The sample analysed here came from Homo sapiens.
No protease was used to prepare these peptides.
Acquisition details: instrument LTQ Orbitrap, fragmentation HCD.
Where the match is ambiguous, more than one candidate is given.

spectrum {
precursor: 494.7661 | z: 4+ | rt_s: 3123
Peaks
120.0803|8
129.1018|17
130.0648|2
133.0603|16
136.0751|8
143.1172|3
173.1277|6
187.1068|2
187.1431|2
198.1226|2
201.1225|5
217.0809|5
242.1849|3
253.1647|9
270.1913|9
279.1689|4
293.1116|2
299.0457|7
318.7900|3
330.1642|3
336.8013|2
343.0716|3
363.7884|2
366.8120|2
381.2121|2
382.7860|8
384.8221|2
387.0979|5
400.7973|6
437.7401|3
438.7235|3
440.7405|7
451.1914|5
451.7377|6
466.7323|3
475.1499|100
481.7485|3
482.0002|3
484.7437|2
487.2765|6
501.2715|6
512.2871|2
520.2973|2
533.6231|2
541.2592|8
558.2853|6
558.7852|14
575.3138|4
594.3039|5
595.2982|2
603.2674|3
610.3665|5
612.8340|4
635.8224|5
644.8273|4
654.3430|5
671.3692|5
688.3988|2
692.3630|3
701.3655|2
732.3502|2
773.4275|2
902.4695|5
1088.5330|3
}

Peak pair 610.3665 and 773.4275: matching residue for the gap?
Here the gap is 163.0610, a match for tyrosine (Y) with its residue mass of 163.0633.

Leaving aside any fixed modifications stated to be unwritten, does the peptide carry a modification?
No, there is none to report.

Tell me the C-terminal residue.
Residue: asparagine (N).

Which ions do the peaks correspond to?
133.0603  y1 +N
575.3138  y5
688.3988  y6 +L
270.1913  b2 +LR
610.3665  b5 +PKD
773.4275  b6 +Y
902.4695  b7 +E
451.7377  b7²⁺
501.2715  b8²⁺ +V
558.7852  b9²⁺ +D
594.3039  b10²⁺ +A
644.8273  b11²⁺ +T
701.3655  b12²⁺ +L
558.2853  y5-NH3
671.3692  y6-NH3
732.3502  y13-H2O²⁺
253.1647  b2-NH3
635.8224  b11-H2O²⁺
692.3630  b12-H2O²⁺
136.0751  Imm-Y

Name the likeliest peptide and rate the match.
1. LRPKDYEVDATLKSLNN - 0.99

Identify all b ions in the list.
b2, b5, b6, b7, b8, b9, b10, b11 and b12.

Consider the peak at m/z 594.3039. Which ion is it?
m/z: 594.3039 | Ion: b10²⁺ | Description: the first 10 residues (LRPKDYEVDA), charge 2+

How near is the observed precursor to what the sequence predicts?
Calc. m/z 494.7666, error -1.1 ppm.

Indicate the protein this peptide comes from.
Collagen alpha-2(I) chain (COL1A2, P08123), residues 1128 to 1144.